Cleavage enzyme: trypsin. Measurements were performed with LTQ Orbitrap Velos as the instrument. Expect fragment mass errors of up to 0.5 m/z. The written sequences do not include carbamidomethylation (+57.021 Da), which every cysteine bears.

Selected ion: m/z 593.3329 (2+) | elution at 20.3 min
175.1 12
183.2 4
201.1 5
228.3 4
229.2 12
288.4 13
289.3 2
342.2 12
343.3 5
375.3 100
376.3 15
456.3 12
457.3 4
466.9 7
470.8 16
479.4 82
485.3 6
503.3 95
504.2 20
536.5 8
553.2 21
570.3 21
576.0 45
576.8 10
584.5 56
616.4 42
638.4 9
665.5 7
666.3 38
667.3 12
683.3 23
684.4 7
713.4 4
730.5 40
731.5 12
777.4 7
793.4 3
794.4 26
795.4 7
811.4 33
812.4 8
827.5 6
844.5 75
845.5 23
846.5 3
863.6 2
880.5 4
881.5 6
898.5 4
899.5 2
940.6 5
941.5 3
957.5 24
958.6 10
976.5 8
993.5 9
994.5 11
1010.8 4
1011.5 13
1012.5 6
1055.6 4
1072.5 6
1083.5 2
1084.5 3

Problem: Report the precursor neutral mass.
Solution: Applying (m/z − 1.00728) × 2 yields 1184.651 Da.

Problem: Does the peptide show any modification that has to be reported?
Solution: No.

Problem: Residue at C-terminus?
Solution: R, arginine.

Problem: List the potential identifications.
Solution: NNIDLLEKAR, probability 99%

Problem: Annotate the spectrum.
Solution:
| m/z | ion |
|---|---|
| 175.1 | y1 |
| 201.1 | a2 |
| 229.2 | b2 |
| 342.2 | b3 |
| 479.4 | y8++ |
| 485.3 | y4-H2O |
| 503.3 | y4 |
| 504.2 | y4 M+1 |
| 536.5 | y9++ |
| 553.2 | b5-NH3 |
| 570.3 | b5 |
| 584.5 | p-H2O++ |
| 616.4 | y5 |
| 665.5 | b6-H2O |
| 666.3 | b6-NH3 |
| 667.3 | b6-NH3 M+1 |
| 683.3 | b6 |
| 684.4 | b6 M+1 |
| 794.4 | b7-H2O |
| 827.5 | y7-NH3 |
| 844.5 | y7 |
| 845.5 | y7 M+1 |
| 957.5 | y8 |
| 958.6 | y8 M+1 |
| 993.5 | b9-H2O |
| 994.5 | b9-NH3 |
| 1011.5 | b9 |
| 1012.5 | b9 M+1 |

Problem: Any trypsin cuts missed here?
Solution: 1 skipped, after K8.